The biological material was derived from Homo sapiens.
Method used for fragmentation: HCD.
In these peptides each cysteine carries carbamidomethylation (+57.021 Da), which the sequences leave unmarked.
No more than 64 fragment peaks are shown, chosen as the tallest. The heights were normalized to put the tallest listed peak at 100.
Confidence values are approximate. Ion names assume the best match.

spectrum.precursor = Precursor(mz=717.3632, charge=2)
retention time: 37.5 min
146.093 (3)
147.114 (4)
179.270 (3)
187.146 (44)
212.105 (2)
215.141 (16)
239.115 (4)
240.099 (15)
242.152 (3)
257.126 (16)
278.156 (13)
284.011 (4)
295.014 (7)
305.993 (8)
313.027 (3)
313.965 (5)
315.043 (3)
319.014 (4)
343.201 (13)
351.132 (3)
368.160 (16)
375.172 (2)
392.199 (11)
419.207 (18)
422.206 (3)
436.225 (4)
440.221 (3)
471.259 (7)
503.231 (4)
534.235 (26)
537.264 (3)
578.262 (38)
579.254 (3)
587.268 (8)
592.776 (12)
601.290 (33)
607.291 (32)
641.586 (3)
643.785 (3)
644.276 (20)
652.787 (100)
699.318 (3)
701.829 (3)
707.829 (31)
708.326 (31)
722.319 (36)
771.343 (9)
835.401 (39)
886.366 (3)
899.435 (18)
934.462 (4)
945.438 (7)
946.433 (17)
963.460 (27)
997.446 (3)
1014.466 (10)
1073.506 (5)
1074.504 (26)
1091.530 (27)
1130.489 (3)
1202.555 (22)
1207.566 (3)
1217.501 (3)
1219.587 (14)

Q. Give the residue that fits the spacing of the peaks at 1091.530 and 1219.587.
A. The gap amounts to 128.057; the matching residue is glutamine (Q) at residue mass 128.059.

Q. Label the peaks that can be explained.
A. [(147.11, "y1"), (278.16, "y2"), (392.20, "y3"), (607.29, "y5"), (722.32, "y6"), (835.40, "y7"), (963.46, "y8"), (1091.53, "y9"), (1219.59, "y10"), (215.14, "b2"), (343.20, "b3"), (471.26, "b4"), (375.17, "y3-NH3"), (503.23, "y4-NH3"), (945.44, "y8-H2O"), (946.43, "y8-NH3"), (1073.51, "y9-H2O"), (1074.50, "y9-NH3"), (537.26, "y9-H2O++"), (1202.56, "y10-NH3"), (601.29, "y10-H2O++"), (187.15, "a2"), (242.15, "LQ internal"), (257.13, "QQ internal")]

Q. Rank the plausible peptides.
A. TLQQQLDSQNMK [confident]

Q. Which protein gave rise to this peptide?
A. Intraflagellar transport protein 74 homolog (IFT74, Q96LB3), residues 246 to 257.

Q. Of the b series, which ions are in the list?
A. b2, b3 and b4.

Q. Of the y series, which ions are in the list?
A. y1, y2, y3, y5, y6, y7, y8, y9 and y10.